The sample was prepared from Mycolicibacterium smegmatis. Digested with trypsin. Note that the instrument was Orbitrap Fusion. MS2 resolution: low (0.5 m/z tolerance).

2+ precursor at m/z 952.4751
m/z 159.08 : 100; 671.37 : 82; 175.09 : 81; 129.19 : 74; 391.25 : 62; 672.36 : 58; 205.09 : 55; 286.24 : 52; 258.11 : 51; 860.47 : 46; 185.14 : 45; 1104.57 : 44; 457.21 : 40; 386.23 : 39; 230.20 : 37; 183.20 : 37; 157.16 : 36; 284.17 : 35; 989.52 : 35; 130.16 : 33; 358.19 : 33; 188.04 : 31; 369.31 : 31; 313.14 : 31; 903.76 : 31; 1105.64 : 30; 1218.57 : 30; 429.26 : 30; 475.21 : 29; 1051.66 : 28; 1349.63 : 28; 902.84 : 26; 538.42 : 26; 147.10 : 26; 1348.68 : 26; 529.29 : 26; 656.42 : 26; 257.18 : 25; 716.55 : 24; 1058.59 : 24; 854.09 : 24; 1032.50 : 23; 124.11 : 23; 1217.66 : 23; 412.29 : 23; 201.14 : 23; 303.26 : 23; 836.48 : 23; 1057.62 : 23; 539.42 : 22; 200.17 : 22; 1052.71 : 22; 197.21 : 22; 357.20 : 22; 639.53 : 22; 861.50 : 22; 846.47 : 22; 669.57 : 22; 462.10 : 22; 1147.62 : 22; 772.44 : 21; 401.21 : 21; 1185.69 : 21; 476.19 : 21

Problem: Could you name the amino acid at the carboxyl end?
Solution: Arginine (R).

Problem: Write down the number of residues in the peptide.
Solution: Number of residues: 18.

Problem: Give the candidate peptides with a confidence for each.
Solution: TGAQVVMLDEPTSAISER
Estimated probability: 0.99
Runners-up: none close

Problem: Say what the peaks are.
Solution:
  175.09 y1
  391.25 y3
  860.47 y8
  989.52 y9
  1104.57 y10
  1217.66 y11
  1348.68 y12
  159.08 b2
  230.20 b3
  358.19 b4
  457.21 b5
  157.16 y1-H2O
  538.42 b6-H2O
  429.26 a5
  772.44 a8
  861.50 y8 M+1
  1105.64 y10 M+1